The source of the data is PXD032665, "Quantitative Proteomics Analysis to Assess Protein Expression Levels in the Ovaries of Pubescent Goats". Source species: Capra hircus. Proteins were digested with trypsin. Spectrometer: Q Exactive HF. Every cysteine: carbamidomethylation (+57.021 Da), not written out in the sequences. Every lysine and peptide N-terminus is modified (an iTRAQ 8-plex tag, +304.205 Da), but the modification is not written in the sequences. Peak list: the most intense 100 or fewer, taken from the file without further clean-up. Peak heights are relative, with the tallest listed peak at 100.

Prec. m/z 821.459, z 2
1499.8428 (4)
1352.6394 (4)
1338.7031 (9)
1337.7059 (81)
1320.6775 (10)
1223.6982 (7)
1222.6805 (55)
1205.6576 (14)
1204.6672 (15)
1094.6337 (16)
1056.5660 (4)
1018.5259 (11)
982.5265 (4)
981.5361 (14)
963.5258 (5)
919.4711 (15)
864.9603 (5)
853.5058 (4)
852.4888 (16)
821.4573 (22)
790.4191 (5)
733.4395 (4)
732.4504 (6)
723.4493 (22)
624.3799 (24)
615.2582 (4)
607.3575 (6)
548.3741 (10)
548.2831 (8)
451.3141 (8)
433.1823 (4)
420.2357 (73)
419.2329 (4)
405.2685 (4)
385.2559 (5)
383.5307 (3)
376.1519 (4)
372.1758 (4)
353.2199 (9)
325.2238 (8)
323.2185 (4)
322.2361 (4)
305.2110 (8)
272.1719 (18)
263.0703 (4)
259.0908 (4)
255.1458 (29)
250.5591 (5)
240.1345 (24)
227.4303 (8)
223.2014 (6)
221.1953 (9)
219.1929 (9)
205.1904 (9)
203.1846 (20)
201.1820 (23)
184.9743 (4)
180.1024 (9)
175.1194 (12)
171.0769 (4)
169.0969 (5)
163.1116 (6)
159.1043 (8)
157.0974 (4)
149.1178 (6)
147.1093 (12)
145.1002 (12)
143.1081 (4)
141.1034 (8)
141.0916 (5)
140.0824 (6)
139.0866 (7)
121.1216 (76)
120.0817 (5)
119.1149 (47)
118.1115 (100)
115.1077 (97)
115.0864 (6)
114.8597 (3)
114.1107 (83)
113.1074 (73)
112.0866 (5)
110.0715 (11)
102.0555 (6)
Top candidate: N[+0.9840]QLEEVPAALPR (prob. 0.99)
PTMs: deamidation on N1
Elemental formula: C65[13C]7H120N19[15N]O23
Intensity explained: 68%
Taxon: Capra hircus
Residues whose order the peaks leave open: P7-A9
Fragment assignments: imm E 102.0555, imm R-NH3 112.0866, reporter 113.1074, reporter 114.1107, reporter 115.1077, reporter 118.1115, reporter 119.1149, reporter 121.1216, int. PA-CO 141.1034, int. PA 169.0969, y1 175.1194, int. PAA 240.1345, y2-NH3 255.1458, int. EE 259.0908, y2 272.1719, whole tag 305.2110, int. PAAL 353.2199, int. LEE 372.1758, y3 385.2559, b1 420.2357, y6-NH3 607.3575, y6 624.3799, y7 723.4493, b4 790.4191, prec^2 821.4573, y8 852.4888, b5 919.4711, y9-H2O 963.5258, y9 981.5361, b6 1018.5259, y10 1094.6337, y11-H2O 1204.6672, y11 1222.6805